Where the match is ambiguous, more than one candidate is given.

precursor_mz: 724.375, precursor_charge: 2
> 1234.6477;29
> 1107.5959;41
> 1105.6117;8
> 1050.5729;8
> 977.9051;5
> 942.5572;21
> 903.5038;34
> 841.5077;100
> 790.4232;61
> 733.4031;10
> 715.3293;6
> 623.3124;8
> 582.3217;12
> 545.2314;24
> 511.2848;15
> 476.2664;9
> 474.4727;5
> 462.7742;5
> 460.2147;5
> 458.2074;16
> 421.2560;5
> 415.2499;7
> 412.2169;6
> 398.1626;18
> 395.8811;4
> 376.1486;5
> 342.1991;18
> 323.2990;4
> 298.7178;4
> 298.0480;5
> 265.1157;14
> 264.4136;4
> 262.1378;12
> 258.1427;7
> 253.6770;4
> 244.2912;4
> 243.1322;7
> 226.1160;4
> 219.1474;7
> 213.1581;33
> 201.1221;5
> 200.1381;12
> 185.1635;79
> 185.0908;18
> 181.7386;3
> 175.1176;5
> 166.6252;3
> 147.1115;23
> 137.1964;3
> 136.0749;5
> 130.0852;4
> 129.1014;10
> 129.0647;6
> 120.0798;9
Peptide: DPQGFLGSGITIDK (99%)
Monoisotopic mass: 1446.7355 Da
Share of listed intensity explained: 38%
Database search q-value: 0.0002
Order not shown by the fragments: D1-Q3, S8-I10, T11-I12
Peak identities: 120.08 [immonium F]; 129.10 [y(1)-18]; 130.09 [y(1)-17]; 147.11 [y(1)]; 185.09 [a(2)]; 258.14 [internal-LGS]; 262.14 [y(2)]; 398.16 [b(4)]; 476.27 [y(4)]; 545.23 [b(5)]; 715.33 [b(7)]; 733.40 [y(7)]; 790.42 [y(8)]; 903.50 [y(9)]; 1050.57 [y(10)]; 1107.60 [y(11)]

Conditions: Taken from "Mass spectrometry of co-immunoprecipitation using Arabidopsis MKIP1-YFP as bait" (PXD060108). Organism: Arabidopsis thaliana. The sample: strain: Col-0; extract: anti-YFP co-immunoprecipitate. Enzyme: trypsin. The experiment used Q Exactive as its mass spectrometer. Where isotope peaks gave a fragment's charge, it was converted to its singly charged m/z.